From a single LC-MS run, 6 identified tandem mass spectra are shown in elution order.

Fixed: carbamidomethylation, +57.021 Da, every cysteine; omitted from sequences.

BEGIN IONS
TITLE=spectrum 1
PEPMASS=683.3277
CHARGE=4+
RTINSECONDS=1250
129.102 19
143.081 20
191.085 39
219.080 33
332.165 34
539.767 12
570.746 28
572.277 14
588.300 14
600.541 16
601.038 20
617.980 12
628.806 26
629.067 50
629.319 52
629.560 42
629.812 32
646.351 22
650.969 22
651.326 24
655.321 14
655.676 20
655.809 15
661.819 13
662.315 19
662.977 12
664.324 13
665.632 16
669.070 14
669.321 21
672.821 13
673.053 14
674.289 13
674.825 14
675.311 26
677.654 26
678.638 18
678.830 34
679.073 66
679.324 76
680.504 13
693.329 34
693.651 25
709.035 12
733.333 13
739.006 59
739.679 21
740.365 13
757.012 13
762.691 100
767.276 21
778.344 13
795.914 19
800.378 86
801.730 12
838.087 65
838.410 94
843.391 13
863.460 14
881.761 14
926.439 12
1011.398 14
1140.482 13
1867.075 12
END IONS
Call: SMLIAHQRTHTGEKPYICNECGK
Confidence: 90%
Alternative assignments: none found
Calculated mass: 2729.2836 Da
Matched intensity: 48%
Precursor neutral mass: 2729.282 Da
Ions assigned: 129.10 -> y1-H2O | 191.09 -> a2 | 219.08 -> b2 | 332.17 -> b3 | 570.75 -> y9²⁺ | 588.30 -> b10²⁺ | 600.54 -> y20⁴⁺ | 628.81 -> y21⁴⁺ | 678.83 -> precursor-H2O⁴⁺ | 679.07 -> precursor-NH3⁴⁺ | 679.32 -> precursor-NH3⁴⁺ isotope | 693.33 -> y17³⁺ | 739.01 -> y18³⁺ | 762.69 -> y19³⁺ | 767.28 -> y6 | 778.34 -> y13²⁺ | 795.91 -> b14²⁺ | 800.38 -> y20³⁺ | 838.09 -> y21³⁺ | 881.76 -> y22³⁺ | 1140.48 -> y9

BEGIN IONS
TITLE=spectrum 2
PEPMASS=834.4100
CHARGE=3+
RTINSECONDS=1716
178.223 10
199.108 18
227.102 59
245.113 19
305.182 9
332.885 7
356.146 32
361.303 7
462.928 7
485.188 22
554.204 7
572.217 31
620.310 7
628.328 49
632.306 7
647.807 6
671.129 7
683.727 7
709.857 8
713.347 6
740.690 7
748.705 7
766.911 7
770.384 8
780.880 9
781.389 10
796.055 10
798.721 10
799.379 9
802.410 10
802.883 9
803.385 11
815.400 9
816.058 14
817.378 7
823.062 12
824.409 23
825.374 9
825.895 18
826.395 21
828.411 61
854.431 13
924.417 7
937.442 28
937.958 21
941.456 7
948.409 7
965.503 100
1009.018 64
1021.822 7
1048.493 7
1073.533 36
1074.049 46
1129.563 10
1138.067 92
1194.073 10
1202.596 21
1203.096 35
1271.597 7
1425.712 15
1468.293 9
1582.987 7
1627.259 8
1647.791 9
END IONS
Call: PEEESPSTLLRPSHSPEPPEGTK
Confidence: 99%
Alternative assignments: none found
Calculated mass: 2500.2082 Da
Matched intensity: 66%
Precursor neutral mass: 2500.208 Da
Ions assigned: 199.11 -> a2 | 227.10 -> b2 | 305.18 -> y3 | 356.15 -> b3 | 485.19 -> b4 | 554.20 -> b5-H2O | 572.22 -> b5 | 620.31 -> b11²⁺ | 628.33 -> y6 | 709.86 -> y13²⁺ | 780.88 -> b14²⁺ | 815.40 -> b15-H2O²⁺ | 824.41 -> b15²⁺ | 828.41 -> precursor-H2O³⁺ | 854.43 -> y8 | 924.42 -> y9-NH3 | 937.44 -> b17²⁺ | 941.46 -> y9 | 965.50 -> y18²⁺ | 1009.02 -> y19²⁺ | 1073.53 -> y20²⁺ | 1129.56 -> y21-NH3²⁺ | 1138.07 -> y21²⁺ | 1194.07 -> y22-NH3²⁺ | 1202.60 -> y22²⁺ | 1203.10 -> y22²⁺ isotope | 1647.79 -> b15

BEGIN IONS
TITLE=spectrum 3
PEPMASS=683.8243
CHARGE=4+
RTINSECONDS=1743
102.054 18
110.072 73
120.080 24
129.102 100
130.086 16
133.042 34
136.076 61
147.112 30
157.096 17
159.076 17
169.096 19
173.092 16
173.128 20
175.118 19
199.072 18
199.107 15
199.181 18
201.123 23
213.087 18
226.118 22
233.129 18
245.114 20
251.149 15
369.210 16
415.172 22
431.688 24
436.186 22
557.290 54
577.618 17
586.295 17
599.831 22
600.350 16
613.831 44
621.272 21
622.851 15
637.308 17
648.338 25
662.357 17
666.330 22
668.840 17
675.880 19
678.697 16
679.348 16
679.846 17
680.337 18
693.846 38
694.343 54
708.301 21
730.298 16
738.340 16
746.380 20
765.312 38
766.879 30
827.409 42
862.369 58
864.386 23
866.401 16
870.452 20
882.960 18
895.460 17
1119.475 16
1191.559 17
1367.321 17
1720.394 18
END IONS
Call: KSQLIYHENICIQENPGSGQCEK
Confidence: 90%
Alternative assignments: none found
Calculated mass: 2731.2694 Da
Matched intensity: 46%
Precursor neutral mass: 2731.268 Da
Ions assigned: 102.05 -> E immonium | 110.07 -> H immonium | 129.10 -> y1-H2O | 130.09 -> y1-NH3 | 133.04 -> C(cam) immonium | 136.08 -> Y immonium | 147.11 -> y1 | 199.11 -> b2-NH3 | 431.69 -> y8²⁺ | 436.19 -> y3 | 557.29 -> b9²⁺ | 586.30 -> b14³⁺ | 613.83 -> b10²⁺ | 621.27 -> y5 | 693.85 -> b11²⁺ | 694.34 -> b11²⁺ isotope | 708.30 -> y6 | 765.31 -> y7 | 862.37 -> y8

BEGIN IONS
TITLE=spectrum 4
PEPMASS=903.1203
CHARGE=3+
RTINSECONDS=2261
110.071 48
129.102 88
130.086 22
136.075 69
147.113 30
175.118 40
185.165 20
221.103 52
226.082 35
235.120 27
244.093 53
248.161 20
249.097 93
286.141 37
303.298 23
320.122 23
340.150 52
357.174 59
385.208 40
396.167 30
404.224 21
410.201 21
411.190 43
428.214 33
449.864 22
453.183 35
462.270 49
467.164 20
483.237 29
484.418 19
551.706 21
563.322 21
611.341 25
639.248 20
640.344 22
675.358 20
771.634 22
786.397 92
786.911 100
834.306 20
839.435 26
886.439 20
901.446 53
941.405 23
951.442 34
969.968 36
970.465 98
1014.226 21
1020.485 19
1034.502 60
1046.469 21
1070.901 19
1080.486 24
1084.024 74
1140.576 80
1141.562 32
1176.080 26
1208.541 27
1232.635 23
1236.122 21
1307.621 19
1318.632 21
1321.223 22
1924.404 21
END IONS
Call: QDLAIVEHTEPRVAESQELSNWR
Confidence: 99%
Alternative assignments: none found
Calculated mass: 2706.3362 Da
Matched intensity: 38%
Precursor neutral mass: 2706.339 Da
Ions assigned: 110.07 -> H immonium | 175.12 -> y1 | 226.08 -> b2-H2O | 244.09 -> b2 | 340.15 -> b3-NH3 | 357.17 -> b3 | 410.20 -> b4-H2O | 411.19 -> b4-NH3 | 428.21 -> b4 | 640.34 -> internal PRVAES | 675.36 -> y5 | 786.40 -> y13²⁺ | 901.45 -> y15²⁺ | 969.97 -> y16²⁺ | 1034.50 -> y17²⁺ | 1084.02 -> y18²⁺ | 1140.58 -> y19²⁺ | 1176.08 -> y20²⁺ | 1232.64 -> y21²⁺ | 1318.63 -> y11

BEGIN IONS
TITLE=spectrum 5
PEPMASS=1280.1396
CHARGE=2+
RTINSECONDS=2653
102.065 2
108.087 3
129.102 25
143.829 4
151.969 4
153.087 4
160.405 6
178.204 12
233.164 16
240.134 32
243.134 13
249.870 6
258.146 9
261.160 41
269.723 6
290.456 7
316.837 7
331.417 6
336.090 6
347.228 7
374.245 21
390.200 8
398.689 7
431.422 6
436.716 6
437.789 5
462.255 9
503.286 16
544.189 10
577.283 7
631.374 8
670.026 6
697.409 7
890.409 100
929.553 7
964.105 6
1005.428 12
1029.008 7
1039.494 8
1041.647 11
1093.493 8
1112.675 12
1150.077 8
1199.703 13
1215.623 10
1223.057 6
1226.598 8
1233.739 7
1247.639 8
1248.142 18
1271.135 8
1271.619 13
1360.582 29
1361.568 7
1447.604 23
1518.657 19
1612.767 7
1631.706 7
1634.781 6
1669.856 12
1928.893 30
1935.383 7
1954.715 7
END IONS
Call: FLLEKPSLLASPEEDPSEDDSIK
Confidence: 99%
Alternative assignments: none found
Calculated mass: 2558.2639 Da
Matched intensity: 68%
Precursor neutral mass: 2558.265 Da
Ions assigned: 129.10 -> y1-H2O | 233.16 -> a2 | 240.13 -> internal EK-H2O | 243.13 -> internal LE | 258.15 -> internal EK | 261.16 -> b2 | 347.23 -> y3 | 374.25 -> b3 | 462.26 -> y4 | 503.29 -> b4 | 544.19 -> internal PSEDD | 577.28 -> y5 | 631.37 -> b5 | 890.41 -> y8 | 1005.43 -> y9 | 1029.01 -> y19²⁺ | 1041.65 -> b9 | 1112.68 -> b10 | 1150.08 -> y21²⁺ | 1199.70 -> b11 | 1271.14 -> precursor-H2O²⁺ | 1271.62 -> precursor-NH3²⁺ | 1360.58 -> y12 | 1447.60 -> y13 | 1518.66 -> y14 | 1631.71 -> y15 | 1669.86 -> b15 | 1928.89 -> y18

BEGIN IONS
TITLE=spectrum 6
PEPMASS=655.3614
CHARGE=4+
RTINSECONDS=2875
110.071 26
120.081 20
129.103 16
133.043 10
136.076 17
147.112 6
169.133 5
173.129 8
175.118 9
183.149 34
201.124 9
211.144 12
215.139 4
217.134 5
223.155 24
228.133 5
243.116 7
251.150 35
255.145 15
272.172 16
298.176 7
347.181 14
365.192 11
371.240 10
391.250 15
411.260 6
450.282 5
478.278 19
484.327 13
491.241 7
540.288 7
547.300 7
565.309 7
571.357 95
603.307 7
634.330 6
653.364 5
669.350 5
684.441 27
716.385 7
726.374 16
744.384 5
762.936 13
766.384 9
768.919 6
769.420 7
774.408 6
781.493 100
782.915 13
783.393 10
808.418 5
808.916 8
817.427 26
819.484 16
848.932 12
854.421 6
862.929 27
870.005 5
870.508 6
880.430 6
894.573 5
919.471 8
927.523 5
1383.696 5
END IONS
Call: HLNISSNNTLSRNLCLPISLVPR
Confidence: 99%
Alternative assignments: none found
Calculated mass: 2617.4122 Da
Matched intensity: 78%
Precursor neutral mass: 2617.416 Da
Ions assigned: 110.07 -> H immonium | 133.04 -> C(cam) immonium | 173.13 -> internal IS-CO | 175.12 -> y1 | 183.15 -> internal LP-CO | 201.12 -> internal IS | 211.14 -> internal LP | 215.14 -> internal TL | 223.16 -> a2 | 228.13 -> internal LN | 251.15 -> b2 | 255.15 -> y2-NH3 | 272.17 -> y2 | 298.18 -> internal PIS | 347.18 -> b3-H2O | 365.19 -> b3 | 371.24 -> y3 | 391.25 -> y7²⁺ | 411.26 -> internal LPIS | 450.28 -> a4 | 478.28 -> b4 | 484.33 -> y4 | 491.24 -> b9²⁺ | 547.30 -> b5-H2O | 565.31 -> b5 | 571.36 -> y5 | 634.33 -> b6-H2O | 669.35 -> b12²⁺ | 684.44 -> y6 | 726.37 -> b13²⁺ | 762.94 -> y13²⁺ | 766.38 -> b7 | 774.41 -> b14-NH3²⁺ | 781.49 -> y7 | 782.92 -> b14²⁺ | 819.48 -> y14²⁺ | 854.42 -> b15-NH3²⁺ | 862.93 -> b15²⁺ | 870.01 -> y15²⁺ | 870.51 -> y15²⁺ isotope | 880.43 -> b8 | 894.57 -> y8 | 919.47 -> b16²⁺

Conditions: Resource study generating reference LC-MS/MS spectra for synthetic tryptic peptides covering nearly all canonical human gene products. Peptide pools are measured with different fragmentation schemes; there are no biological conditions. Fragmentation mode: HCD. Material: synthetic peptides.